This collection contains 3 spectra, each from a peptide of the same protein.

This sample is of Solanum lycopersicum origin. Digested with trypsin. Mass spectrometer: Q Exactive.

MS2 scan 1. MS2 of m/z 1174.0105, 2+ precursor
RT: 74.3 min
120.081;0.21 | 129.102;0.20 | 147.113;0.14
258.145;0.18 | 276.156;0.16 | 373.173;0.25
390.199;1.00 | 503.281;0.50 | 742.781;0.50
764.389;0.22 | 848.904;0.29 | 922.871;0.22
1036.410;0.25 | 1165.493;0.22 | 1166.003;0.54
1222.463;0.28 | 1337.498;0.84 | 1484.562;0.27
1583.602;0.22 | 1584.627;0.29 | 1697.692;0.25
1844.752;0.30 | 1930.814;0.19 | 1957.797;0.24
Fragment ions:
mz,ion
147.113,y1 +K
276.156,y2 +E
390.199,y3 +N
503.281,y4 +I
764.389,y6 +NF
848.904,y15^2
1036.410,b10
1222.463,b12 +AD
1337.498,b13 +D
1484.562,b14 +F
742.781,b14^2
1583.602,b15 +V
1697.692,b16 +N
1844.752,b17 +F
922.871,b17^2
1957.797,b18 +I
129.102,y1-H2O
258.145,y2-H2O
373.173,y3-NH3
1165.493,parent-NH3^2
120.081,imm F
1166.003,parent-NH3^2+i
Leading candidate: AGEDYDGGRDADDFVNFINEK
P(correct): 99%
Lower-ranked matches: -

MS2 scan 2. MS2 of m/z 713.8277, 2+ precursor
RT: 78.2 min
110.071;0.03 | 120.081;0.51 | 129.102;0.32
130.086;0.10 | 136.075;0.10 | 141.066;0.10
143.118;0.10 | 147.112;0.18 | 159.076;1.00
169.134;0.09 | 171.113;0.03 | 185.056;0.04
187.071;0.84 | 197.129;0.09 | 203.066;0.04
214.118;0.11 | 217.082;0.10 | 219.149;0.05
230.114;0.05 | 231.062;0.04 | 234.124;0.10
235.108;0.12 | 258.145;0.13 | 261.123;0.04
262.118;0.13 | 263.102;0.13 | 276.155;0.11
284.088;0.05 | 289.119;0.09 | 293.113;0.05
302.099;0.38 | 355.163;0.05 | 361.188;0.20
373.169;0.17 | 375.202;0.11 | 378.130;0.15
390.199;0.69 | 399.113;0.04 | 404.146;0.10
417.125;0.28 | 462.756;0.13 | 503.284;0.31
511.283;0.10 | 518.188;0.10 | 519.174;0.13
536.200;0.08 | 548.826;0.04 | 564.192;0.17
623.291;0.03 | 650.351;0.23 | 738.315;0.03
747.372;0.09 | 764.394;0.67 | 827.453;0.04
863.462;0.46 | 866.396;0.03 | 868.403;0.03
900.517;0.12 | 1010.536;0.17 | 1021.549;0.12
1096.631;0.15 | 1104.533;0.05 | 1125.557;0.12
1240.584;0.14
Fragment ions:
mz,ion
147.112,y1 +K
276.155,y2 +E
390.199,y3 +N
503.284,y4 +I
650.351,y5 +F
764.394,y6 +N
863.462,y7 +V
1010.536,y8 +F
1125.557,y9 +D
1240.584,y10 +D
187.071,b2 +DA
302.099,b3 +D
417.125,b4 +D
564.192,b5 +F
129.102,y1-H2O
130.086,y1-NH3
258.145,y2-H2O
373.169,y3-NH3
747.372,y6-NH3
284.088,b3-H2O
399.113,b4-H2O
159.076,a2
536.200,a5
203.066,internal DD-CO
214.118,internal VN
231.062,internal DD
234.124,internal NF-CO
235.108,internal DF-CO
262.118,internal NF
263.102,internal DF
361.188,internal FVN
375.202,internal NFI
378.130,internal DDF
120.081,imm F
Leading candidate: DADDFVNFINEK
P(correct): 99%
Lower-ranked matches: -

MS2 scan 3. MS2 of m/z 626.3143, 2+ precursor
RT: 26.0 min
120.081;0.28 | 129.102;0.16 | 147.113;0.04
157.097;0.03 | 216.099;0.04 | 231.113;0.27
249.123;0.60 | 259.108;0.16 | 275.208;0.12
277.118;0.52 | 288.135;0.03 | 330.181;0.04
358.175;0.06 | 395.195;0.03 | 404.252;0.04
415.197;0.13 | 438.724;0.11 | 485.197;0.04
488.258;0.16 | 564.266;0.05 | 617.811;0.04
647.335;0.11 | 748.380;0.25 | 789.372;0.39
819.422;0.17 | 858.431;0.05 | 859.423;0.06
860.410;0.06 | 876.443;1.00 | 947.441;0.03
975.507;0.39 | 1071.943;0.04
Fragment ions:
mz,ion
147.113,y1 +K
275.208,y2 +K
404.252,y3 +E
647.335,y5 +NE
748.380,y6 +T
819.422,y7 +A
876.443,y8 +G
438.724,y8^2
975.507,y9 +V
488.258,y9^2
277.118,b2 +EF
129.102,y1-H2O
858.431,y8-H2O
859.423,y8-NH3
259.108,b2-H2O
358.175,b3-H2O
415.197,b4-H2O
249.123,a2
157.097,internal VG
216.099,internal TN
120.081,imm F
Leading candidate: EFVGATNEEKK
P(correct): 99%
Lower-ranked matches: -
Probable co-eluting peptide: FGTSAPQGSDASK (2+), giving y6 564.266, y8 789.372, y9 860.410, y10 947.441

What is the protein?
protein disulfide-isomerase (LOC101244123, A0A3Q7ENV3).

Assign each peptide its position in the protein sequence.
AGEDYDGGRDADDFVNFINEK (229-249), DADDFVNFINEK (238-249), EFVGATNEEKK (276-286).

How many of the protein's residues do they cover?
Of 359 residues, they cover 32 (9%).